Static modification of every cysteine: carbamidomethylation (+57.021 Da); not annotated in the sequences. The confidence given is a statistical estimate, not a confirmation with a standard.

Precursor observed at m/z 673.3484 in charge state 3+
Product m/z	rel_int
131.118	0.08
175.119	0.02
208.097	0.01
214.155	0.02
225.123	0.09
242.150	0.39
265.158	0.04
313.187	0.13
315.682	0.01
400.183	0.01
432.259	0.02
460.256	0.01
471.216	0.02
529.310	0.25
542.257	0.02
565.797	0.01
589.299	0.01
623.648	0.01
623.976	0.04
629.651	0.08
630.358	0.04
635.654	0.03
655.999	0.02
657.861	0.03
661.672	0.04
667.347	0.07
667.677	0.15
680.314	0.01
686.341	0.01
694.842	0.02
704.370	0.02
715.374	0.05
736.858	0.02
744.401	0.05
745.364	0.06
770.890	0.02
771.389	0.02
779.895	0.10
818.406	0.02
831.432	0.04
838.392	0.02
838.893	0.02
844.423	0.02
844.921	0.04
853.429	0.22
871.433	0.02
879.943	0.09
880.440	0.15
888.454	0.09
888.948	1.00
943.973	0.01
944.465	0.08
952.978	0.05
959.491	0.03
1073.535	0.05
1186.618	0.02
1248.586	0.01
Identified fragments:
y1 +R 175.119
y4 +GSI 432.259
y5 +P 529.310
y5²⁺ 265.158
y6 +T 630.358
y6²⁺ 315.682
y7 +N 744.401
y8 +S 831.432
y9 +G 888.454
y10 +A 959.491
y11 +N 1073.535
y12 +I 1186.618
y13²⁺ +K 657.861
y14²⁺ +D 715.374
y15²⁺ +E 779.895
y16²⁺ +F 853.429
y17²⁺ +A 888.948
y18²⁺ +Q 952.978
y18³⁺ 635.654
b2 +IQ 242.150
b3 +A 313.187
b4 +F 460.256
b5 +E 589.299
b10²⁺ 565.797
b13²⁺ +GSN 694.842
b14²⁺ +T 745.364
y9-NH3 871.433
y15-H2O²⁺ 770.890
y15-NH3²⁺ 771.389
y16-H2O²⁺ 844.423
y16-NH3²⁺ 844.921
y17-H2O²⁺ 879.943
y17-NH3²⁺ 880.440
y18-H2O²⁺ 943.973
y18-NH3²⁺ 944.465
b2-NH3 225.123
b14-NH3²⁺ 736.858
a2 214.155
prec-H2O³⁺ 667.347
prec-NH3³⁺ 667.677
internal SNTP 400.183
Assignment: IQAFEDKINAGSNTPGSIR, 0.99
Modified residues: none; Formula: C86H140N26O30; Precursor error: +0.2 ppm; Intensity explained: 89%; Order not shown by the fragments: G16-I18

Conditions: Recorded for this sample: run type: standard. The fragmentation method was HCD. Origin: chemical peptide synthesis.